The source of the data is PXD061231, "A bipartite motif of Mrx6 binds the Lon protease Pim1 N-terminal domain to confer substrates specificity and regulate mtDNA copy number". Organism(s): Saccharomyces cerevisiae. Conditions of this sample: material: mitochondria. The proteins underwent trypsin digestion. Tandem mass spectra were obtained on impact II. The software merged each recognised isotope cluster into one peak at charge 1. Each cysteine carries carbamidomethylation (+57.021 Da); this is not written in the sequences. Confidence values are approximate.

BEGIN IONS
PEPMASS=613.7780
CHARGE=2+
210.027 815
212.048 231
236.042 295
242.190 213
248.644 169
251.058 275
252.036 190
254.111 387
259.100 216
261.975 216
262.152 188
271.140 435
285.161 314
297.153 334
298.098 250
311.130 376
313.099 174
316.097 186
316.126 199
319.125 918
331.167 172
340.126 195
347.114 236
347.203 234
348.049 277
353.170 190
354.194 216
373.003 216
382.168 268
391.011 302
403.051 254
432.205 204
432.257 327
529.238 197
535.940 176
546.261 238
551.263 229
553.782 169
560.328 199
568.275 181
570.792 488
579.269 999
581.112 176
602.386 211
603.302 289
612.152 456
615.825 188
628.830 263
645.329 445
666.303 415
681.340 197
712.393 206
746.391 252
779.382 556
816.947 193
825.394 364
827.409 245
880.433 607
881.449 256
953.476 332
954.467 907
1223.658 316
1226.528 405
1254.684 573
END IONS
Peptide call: CWTLSPCFR
Probability: 98%
Other candidates: -
Theoretical neutral mass: 1225.5372 Da
Precursor mass error: +3.4 ppm
Intensity explained: 19%
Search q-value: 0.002
Taxon: Saccharomyces cerevisiae
Observed mass: 1225.541 Da
Order taken from the database: C1-W2, P6-R9
Peak identities: a2 (319.125), b2 (347.114), y7-NH3(2+) (432.205), y4 (579.269), y5 (666.303), y6 (779.382), y7 (880.433)